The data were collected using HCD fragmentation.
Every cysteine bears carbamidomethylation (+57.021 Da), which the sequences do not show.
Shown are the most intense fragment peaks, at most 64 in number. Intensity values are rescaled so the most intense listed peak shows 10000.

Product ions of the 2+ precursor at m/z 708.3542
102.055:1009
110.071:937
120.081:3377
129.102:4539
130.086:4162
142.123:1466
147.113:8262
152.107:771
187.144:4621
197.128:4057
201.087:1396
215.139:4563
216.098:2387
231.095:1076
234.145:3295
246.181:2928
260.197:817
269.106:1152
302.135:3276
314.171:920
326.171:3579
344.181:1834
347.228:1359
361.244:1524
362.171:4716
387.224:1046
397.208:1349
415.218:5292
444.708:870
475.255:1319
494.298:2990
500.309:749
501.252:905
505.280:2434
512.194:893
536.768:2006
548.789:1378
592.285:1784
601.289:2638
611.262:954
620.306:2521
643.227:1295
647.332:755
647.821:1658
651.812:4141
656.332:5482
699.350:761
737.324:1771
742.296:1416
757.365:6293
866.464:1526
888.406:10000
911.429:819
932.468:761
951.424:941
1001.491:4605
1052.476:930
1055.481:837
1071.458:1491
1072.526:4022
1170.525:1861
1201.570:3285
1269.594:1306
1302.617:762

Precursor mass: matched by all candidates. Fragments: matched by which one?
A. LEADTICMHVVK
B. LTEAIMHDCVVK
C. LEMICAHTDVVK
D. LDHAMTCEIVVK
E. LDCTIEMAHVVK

Candidate B, LTEAIMHDCVVK.

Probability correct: 99%
Marked peaks: 147.113 -> y1 | 246.181 -> y2 | 505.280 -> y4 | 620.306 -> y5 | 757.365 -> y6 | 888.406 -> y7 | 444.708 -> y7^2 | 1001.491 -> y8 | 501.252 -> y8^2 | 1072.526 -> y9 | 536.768 -> y9^2 | 1201.570 -> y10 | 601.289 -> y10^2 | 1302.617 -> y11 | 651.812 -> y11^2 | 215.139 -> b2 | 344.181 -> b3 | 415.218 -> b4 | 911.429 -> b8 | 1071.458 -> b9 | 1170.525 -> b10 | 1269.594 -> b11 | 129.102 -> y1-H2O | 130.086 -> y1-NH3 | 592.285 -> y10-H2O^2 | 197.128 -> b2-H2O | 326.171 -> b3-H2O | 397.208 -> b4-H2O | 187.144 -> a2 | 387.224 -> a4 | 699.350 -> prec-H2O^2 | 201.087 -> internal EA | 231.095 -> internal TE | 269.106 -> internal MH | 302.135 -> internal TEA | 314.171 -> internal EAI | 512.194 -> internal HDCV | 102.055 -> imm. E | 110.071 -> imm. H